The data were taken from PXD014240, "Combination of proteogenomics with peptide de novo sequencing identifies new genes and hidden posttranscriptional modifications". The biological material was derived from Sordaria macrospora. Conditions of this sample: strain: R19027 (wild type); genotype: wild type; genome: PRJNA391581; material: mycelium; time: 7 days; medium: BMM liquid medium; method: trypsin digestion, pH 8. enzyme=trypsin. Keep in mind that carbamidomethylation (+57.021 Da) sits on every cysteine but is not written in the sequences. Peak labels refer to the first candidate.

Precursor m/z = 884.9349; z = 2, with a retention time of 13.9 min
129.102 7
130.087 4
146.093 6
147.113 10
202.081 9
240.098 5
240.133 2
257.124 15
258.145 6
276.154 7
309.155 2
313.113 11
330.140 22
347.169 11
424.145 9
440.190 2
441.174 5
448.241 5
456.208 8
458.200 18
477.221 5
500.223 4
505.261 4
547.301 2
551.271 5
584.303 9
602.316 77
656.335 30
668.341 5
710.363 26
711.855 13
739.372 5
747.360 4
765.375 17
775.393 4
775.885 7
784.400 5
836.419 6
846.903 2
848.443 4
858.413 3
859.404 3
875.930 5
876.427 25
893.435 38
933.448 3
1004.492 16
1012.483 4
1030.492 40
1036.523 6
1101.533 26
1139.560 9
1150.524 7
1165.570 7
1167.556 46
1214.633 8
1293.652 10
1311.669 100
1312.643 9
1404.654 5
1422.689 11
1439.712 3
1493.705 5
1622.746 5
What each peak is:
  1311.669 y(13)
  602.316 y(6)
  1167.556 b(11)
  1030.492 y(10)
  893.435 y(9)
  656.335 y(13)(2+)
  1101.533 y(11)
  876.427 b(8)
  330.140 b(3)
  458.200 b(4)
  765.375 y(7)
  1004.492 b(10)
  257.124 internal QQ
  1422.689 b(14)
  313.113 b(3)-NH3
  1293.652 y(13)-H2O
  147.113 y(1)
  584.303 y(6)-H2O
  202.081 b(2)
  1139.560 a(11)
  1214.633 y(12)
  456.208 internal PGTAE
  276.154 y(2)
  129.102 y(1)-H2O
  775.885 y(15)-NH3(2+)
  1150.524 b(11)-NH3
  258.145 y(2)-H2O
  836.419 y(8)
  875.930 p-H2O(2+)
  739.372 b(7)
  441.174 b(4)-NH3
  784.400 y(15)(2+)
  1622.746 b(16)
  551.271 y(11)(2+)
  448.241 y(4)
  1493.705 b(15)
  1404.654 b(14)-H2O
  668.341 b(6)
  505.261 y(5)
  848.443 a(8)
  130.087 y(1)-NH3
  747.360 b(15)(2+)
  1012.483 y(10)-H2O
  775.393 y(15)-H2O(2+)
  933.448 b(9)
  1439.712 y(14)
  858.413 b(8)-H2O
  859.404 b(8)-NH3
  547.301 internal PIAHGA
  440.190 b(4)-H2O
Ranking:
#1 SNQQPIAHGAYPGTAEK, 99%
Mods: none | Elemental formula: C76H117N23O26 | Calculated mass: 1767.8540 Da | Precursor mass error: +0.7 ppm | Intensity explained: 87% | Taxon: Sordaria macrospora | Precursor neutral mass: 1767.855 Da | Cleavage: one end was not made by the enzyme | Order taken from the database: S1-N2